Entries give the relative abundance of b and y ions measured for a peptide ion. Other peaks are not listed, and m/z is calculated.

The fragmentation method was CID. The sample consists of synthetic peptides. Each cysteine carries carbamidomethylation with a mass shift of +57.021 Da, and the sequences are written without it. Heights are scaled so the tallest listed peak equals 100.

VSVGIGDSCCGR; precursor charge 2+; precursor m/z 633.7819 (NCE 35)
187.108	1	b2
232.140	1	y2
286.176	2	b3
343.198	5	b4
392.171	6	y3
406.145	1	y7^2
456.282	15	b5
462.687	2	y8^2
491.197	10	y9^2
513.303	3	b6
540.732	52	y10^2
552.202	8	y4
584.248	7	y11^2
639.234	4	y5
715.362	3	b8
754.261	16	y6
811.282	100	y7
875.393	4	b9
924.366	11	y8
981.388	29	y9
1035.423	1	b10
1080.456	3	y10
1092.445	2	b11
1167.488	1	y11

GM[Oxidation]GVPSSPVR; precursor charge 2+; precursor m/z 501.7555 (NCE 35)
175.119	1	y1
205.064	3	b2
262.086	5	b3
273.156	1	y5^2
274.187	1	y2
321.682	4	y6^2
361.154	46	b4
371.216	3	y7^2
371.240	3	y3
458.207	2	b5
458.272	2	y4
473.245	1	y9^2
545.239	2	b6
545.304	2	y5
632.271	2	b7
642.357	100	y6
729.324	1	b8
741.425	1	y7
798.447	6	y8
828.392	1	b9

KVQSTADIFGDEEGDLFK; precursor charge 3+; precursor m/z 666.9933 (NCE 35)
204.136	2	y3^2
222.134	1	b4^2
228.171	3	b2
290.160	2	y5^2
294.181	17	y2
308.177	1	b6^2
356.229	8	b3
407.265	17	y3
419.203	5	y7^2
422.232	14	b8^2
443.261	6	b4
476.717	5	y8^2
495.766	15	b9^2
505.227	12	y9^2
522.292	17	y4
524.277	12	b10^2
544.309	15	b5
579.314	100	y5
581.791	42	b11^2
615.346	22	b6
635.304	46	y11^2
646.312	57	b12^2
692.817	10	y12^2
708.356	32	y6
710.833	25	b13^2
728.336	6	y13^2
730.373	27	b7
739.344	12	b14^2
796.857	57	b15^2
822.375	37	y15^2
837.399	23	y7
843.457	60	b8
853.399	40	b16^2
886.405	21	y16^2
926.934	24	b17^2
952.426	19	y8
990.525	14	b9
1009.447	43	y9
1047.547	5	b10
1156.516	8	y10
1162.574	4	b11
1269.600	1	y11
1291.616	2	b12

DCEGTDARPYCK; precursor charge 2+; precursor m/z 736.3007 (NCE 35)
276.065	7	b2
307.143	7	y2
397.703	4	y6^2
405.107	6	b3
453.175	1	b8^2
455.216	1	y7^2
462.129	3	b4
470.207	2	y3
505.740	1	y8^2
534.251	19	y9^2
563.177	6	b5
567.260	31	y4
583.233	1	b10^2
598.772	13	y10^2
663.248	4	b11^2
678.787	100	y11^2
723.361	12	y5
749.241	1	b7
794.398	91	y6
905.342	35	b8
909.425	17	y7
1002.395	1	b9
1010.472	8	y8
1067.494	30	y9
1165.458	11	b10
1196.536	11	y10
1325.489	7	b11

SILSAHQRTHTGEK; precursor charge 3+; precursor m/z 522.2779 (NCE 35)
147.113	1	y1
167.092	1	y3^2
201.123	5	b2
276.155	1	y2
286.145	1	y5^2
305.171	1	b6^2
314.207	1	b3
333.177	1	y3
336.669	1	y6^2
369.201	1	b7^2
401.239	1	b4
414.720	1	y7^2
434.225	1	y4
447.251	1	b8^2
472.277	1	b5
478.749	3	y8^2
497.775	1	b9^2
547.279	5	y9^2
566.305	1	b10^2
571.283	1	y5
582.797	5	y10^2
609.336	2	b6
616.828	1	b11^2
626.313	18	y11^2
645.339	1	b12^2
672.331	1	y6
682.855	100	y12^2
709.860	5	b13^2
737.394	1	b7
739.397	1	y13^2
828.432	1	y7
956.491	1	y8
1093.550	1	y9
1164.587	1	y10

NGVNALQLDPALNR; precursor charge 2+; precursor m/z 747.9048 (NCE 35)
271.140	9	b3
289.162	7	y2
385.183	3	b4
402.246	5	y3
456.220	8	b5
463.756	1	y8^2
473.283	3	y4
520.298	1	y9^2
555.817	1	y10^2
569.304	12	b6
570.336	100	y5
612.838	5	y11^2
662.373	4	y12^2
685.363	68	y6
690.883	4	y13^2
697.363	14	b7
798.447	49	y7
810.447	19	b8
925.474	48	b9
926.505	83	y8
1022.527	2	b10
1039.589	31	y9
1093.564	5	b11
1110.627	13	y10
1206.648	9	b12
1224.670	27	y11
1320.691	3	b13

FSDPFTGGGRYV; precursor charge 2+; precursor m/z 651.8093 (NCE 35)
235.108	7	b2
281.150	7	y2
350.135	23	b3
355.185	1	y7^2
428.719	5	y8^2
437.251	5	y3
447.187	4	b4
477.246	81	y9^2
494.272	14	y4
511.738	6	b10^2
534.759	57	y10^2
551.294	28	y5
578.275	5	y11^2
593.270	55	b11^2
594.256	26	b5
608.315	88	y6
695.304	38	b6
709.363	56	y7
752.325	14	b7
809.346	7	b8
856.431	13	y8
866.368	2	b9
953.484	100	y9
1022.469	13	b10
1068.511	23	y10
1155.543	4	y11
1185.532	1	b11

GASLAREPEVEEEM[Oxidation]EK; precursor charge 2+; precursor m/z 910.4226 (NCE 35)
276.155	6	y2
400.219	5	b5
423.191	17	y3
456.233	2	b9^2
552.233	16	y4
556.320	19	b6
568.245	6	y9^2
570.288	3	b11^2
634.810	3	b12^2
681.276	41	y5
685.363	46	b7
699.331	19	b13^2
710.817	8	y11^2
746.335	26	y12^2
772.849	4	b14^2
782.416	23	b8
810.319	34	y6
837.370	19	b15^2
846.393	100	y14^2
1010.527	50	b10
1038.430	2	y8
1135.482	32	y9
1139.569	67	b11
1264.525	8	y10
1268.612	50	b12
1397.654	43	b13
1420.626	1	y11
1544.690	12	b14
1673.732	8	b15
1691.779	1	y14

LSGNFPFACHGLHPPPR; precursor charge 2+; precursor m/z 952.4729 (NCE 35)
272.172	2	y2
369.224	6	y3
372.188	4	b4
455.754	2	y8^2
466.277	92	y4
519.256	5	b5
566.256	1	b10^2
571.288	3	y10^2
594.766	3	b11^2
603.336	19	y5
616.309	2	b6
644.822	3	y11^2
651.308	5	b12^2
693.348	28	y12^2
716.420	8	y6
763.377	6	b7
766.883	12	y13^2
768.364	16	b14^2
773.442	25	y7
823.904	8	y14^2
834.414	2	b8
852.415	19	y15^2
865.417	2	b16^2
910.501	25	y8
994.445	2	b9
1070.531	18	y9
1131.504	11	b10
1141.568	9	y10
1188.526	3	b11
1288.637	5	y11
1301.609	18	b12
1385.690	36	y12
1438.668	100	b13
1532.758	1	y13
1535.721	8	b14
1632.774	2	b15
1646.801	1	y14
1703.822	1	y15
1729.827	6	b16

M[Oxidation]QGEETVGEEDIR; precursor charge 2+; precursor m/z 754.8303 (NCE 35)
276.101	7	b2
288.203	8	y2
333.123	3	b3
403.230	6	y3
409.206	1	y7^2
462.165	8	b4
524.251	1	y9^2
532.273	17	y4
588.773	1	y10^2
591.208	11	b5
617.283	1	y11^2
661.315	9	y5
681.313	2	y12^2
692.256	7	b6
718.337	100	y6
791.324	12	b7
817.405	25	y7
848.345	2	b8
918.453	32	y8
977.388	5	b9
1047.495	23	y9
1106.431	3	b10
1176.538	7	y10
1221.458	4	b11
1233.559	29	y11
1334.542	4	b12
1361.618	1	y12

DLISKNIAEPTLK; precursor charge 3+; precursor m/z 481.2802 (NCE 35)
147.113	1	y1
181.126	1	y3^2
229.118	16	b2
260.197	1	y2
279.168	1	b5^2
294.174	1	y5^2
329.692	2	y6^2
336.190	1	b6^2
342.202	6	b3
361.245	1	y3
386.234	1	y7^2
392.732	4	b7^2
428.250	5	b8^2
429.234	4	b4
443.256	2	y8^2
458.297	7	y4
492.772	1	b9^2
507.303	1	y9^2
541.298	1	b10^2
550.819	26	y10^2
557.329	1	b5
587.340	11	y5
591.822	1	b11^2
607.361	100	y11^2
648.364	1	b12^2
658.377	10	y6
671.372	3	b6
771.461	1	y7
784.456	2	b7
855.493	1	b8
885.504	1	y8
984.536	1	b9
1013.599	1	y9